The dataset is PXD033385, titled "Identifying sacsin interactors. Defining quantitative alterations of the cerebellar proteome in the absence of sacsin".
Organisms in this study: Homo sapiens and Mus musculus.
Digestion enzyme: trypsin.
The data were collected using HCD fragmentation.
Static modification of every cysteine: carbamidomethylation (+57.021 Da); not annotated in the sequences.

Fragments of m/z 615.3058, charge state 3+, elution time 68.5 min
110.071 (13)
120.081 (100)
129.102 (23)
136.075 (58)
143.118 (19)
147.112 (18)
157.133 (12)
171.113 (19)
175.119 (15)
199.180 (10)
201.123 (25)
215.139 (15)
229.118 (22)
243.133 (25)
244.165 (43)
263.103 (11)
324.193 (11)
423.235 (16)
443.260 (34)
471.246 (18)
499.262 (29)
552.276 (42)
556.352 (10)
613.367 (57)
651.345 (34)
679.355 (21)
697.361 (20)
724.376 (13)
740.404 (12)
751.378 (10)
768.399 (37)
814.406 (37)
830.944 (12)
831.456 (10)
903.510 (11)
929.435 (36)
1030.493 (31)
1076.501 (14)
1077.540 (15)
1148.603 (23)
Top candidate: [+43.0058]-GRELPTAFDYVEFTR 0.70; alternatively something unlisted 0.30
Neutral mass: 1842.896 Da
Annotation:
y1	175.119
y3	423.235
y4	552.276
y5	651.345
y6	814.406
y7	929.435
y8	1076.501
b4	499.262
b6	697.361
b7	768.399
b9	1030.493
b6-18	679.355
b7-17	751.378
a7	740.404
internal-VE-28	201.123
internal-EL-28	215.139
internal-VE	229.118
internal-EL	243.133
internal-FD	263.103
F immonium	120.081
Y immonium	136.075